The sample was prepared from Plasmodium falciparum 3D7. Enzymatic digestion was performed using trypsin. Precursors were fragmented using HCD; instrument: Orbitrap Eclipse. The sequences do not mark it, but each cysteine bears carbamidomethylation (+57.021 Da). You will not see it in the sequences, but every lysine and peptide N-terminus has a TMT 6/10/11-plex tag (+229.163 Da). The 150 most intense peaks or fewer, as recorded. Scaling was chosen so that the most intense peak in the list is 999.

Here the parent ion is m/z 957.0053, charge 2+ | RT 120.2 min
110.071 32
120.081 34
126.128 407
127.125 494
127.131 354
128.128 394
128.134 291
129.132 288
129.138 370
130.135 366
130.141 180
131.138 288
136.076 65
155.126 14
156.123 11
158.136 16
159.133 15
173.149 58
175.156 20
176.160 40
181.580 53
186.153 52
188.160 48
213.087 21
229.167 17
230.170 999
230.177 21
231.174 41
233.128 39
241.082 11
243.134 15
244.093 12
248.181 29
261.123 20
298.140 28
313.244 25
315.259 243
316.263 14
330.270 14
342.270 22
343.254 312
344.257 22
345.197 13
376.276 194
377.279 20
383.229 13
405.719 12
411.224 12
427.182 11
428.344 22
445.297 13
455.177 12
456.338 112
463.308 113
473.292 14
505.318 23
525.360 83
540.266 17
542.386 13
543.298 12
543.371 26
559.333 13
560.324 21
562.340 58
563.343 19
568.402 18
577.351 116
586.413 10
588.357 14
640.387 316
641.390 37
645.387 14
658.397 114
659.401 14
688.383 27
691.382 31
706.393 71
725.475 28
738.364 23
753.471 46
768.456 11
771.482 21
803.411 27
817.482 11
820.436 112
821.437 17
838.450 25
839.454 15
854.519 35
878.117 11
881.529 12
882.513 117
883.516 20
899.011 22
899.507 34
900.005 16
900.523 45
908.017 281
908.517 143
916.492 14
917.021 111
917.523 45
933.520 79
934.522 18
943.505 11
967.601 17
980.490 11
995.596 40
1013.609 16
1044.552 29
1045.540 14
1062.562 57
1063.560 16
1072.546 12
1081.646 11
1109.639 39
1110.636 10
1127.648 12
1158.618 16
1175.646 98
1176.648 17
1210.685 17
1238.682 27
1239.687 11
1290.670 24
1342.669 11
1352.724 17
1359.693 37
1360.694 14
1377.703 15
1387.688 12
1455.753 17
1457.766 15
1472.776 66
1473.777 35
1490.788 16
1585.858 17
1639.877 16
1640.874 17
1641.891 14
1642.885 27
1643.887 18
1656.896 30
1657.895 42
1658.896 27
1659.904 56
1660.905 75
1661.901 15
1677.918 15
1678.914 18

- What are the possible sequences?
  ILS[Phospho]DIELNENSK (99%)

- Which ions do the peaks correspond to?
  376.276 (y1 +K); 463.308 (y2 +S); 577.351 (y3 +N); 706.393 (y4 +E); 820.436 (y5 +N); 933.520 (y6 +L); 1062.562 (y7 +E); 1175.646 (y8 +I); 1290.670 (y9 +D); 343.254 (b1 +I); 456.338 (b2 +L); 738.364 (b4 +S[Phospho]D); 980.490 (b6 +IE); 445.297 (y2-H2O); 560.324 (y3-NH3); 688.383 (y4-H2O); 803.411 (y5-NH3); 916.492 (y6-NH3); 1044.552 (y7-H2O); 1045.540 (y7-NH3); 1158.618 (y8-NH3); 1359.693 (y10-H3PO4); 1472.776 (y11-H3PO4); 525.360 (b3-H3PO4); 640.387 (b4-H3PO4); 753.471 (b5-H3PO4); 882.513 (b6-H3PO4); 995.596 (b7-H3PO4); 1109.639 (b8-H3PO4); 1238.682 (b9-H3PO4); 1352.724 (b10-H3PO4); 315.259 (a1); 428.344 (a2); 908.017 (p-H3PO4²⁺); 243.134 (internal IE); 244.093 (internal NE); 230.170 (cleaved tag); 126.128 (reporter); 127.125 (reporter); 127.131 (reporter); 128.128 (reporter); 128.134 (reporter); 129.132 (reporter); 129.138 (reporter); 130.135 (reporter); 130.141 (reporter); 131.138 (reporter); 231.174 (cleaved tag 13C); 316.263 (a1 13C); 344.257 (b1 13C); 377.279 (y1 13C); 641.390 (b4-H3PO4 13C); 821.437 (y5 13C); 883.516 (b6-H3PO4 13C); 908.517 (p-H3PO4²⁺ 13C); 934.522 (y6 13C); 1063.560 (y7 13C); 1110.636 (b8-H3PO4 13C); 1176.648 (y8 13C); 1239.687 (b9-H3PO4 13C); 1360.694 (y10-H3PO4 13C); 1473.777 (y11-H3PO4 13C)

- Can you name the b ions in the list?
  b1, b2, b4 and b6.

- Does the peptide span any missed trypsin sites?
  No site was missed.